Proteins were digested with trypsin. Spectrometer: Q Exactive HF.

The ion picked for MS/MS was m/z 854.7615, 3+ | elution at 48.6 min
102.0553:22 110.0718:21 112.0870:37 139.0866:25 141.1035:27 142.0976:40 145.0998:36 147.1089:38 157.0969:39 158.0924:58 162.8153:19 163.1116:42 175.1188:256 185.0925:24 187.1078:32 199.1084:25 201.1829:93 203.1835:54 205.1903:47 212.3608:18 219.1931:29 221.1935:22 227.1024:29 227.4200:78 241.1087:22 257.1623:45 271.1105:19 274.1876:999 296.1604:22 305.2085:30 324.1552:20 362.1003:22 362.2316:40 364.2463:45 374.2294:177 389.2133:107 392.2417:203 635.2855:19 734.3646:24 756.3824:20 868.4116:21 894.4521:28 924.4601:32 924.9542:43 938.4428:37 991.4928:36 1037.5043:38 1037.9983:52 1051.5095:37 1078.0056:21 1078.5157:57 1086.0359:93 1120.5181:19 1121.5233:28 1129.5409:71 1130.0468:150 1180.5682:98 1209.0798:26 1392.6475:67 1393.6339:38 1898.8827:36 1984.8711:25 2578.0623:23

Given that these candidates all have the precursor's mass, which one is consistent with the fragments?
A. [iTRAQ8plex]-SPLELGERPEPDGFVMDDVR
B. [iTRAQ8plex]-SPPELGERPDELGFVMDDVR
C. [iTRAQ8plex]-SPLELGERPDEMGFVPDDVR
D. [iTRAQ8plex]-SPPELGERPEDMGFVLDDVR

Select B ([iTRAQ8plex]-SPPELGERPDELGFVMDDVR).

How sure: 99%
Annotated peaks: 102.0553 [imm(E)], 112.0870 [imm(R-NH3)], 158.0924 [y1-NH3], 175.1188 [y1], 199.1084 [internal PE-CO], 227.1024 [internal PE], 257.1623 [y2-NH3], 274.1876 [y2], 324.1552 [internal PPE], 362.1003 [internal MDD], 364.2463 [a1], 389.2133 [y3], 392.2417 [b1], 635.2855 [y5], 734.3646 [y6], 756.3824 [b11++], 924.4601 [y16++], 924.9542 [y16++ 13C], 938.4428 [y8], 1037.5043 [y18++], 1037.9983 [y18++ 13C], 1051.5095 [y9], 1078.5157 [b17-H2O++], 1086.0359 [y19++], 1180.5682 [y10], 1392.6475 [y12]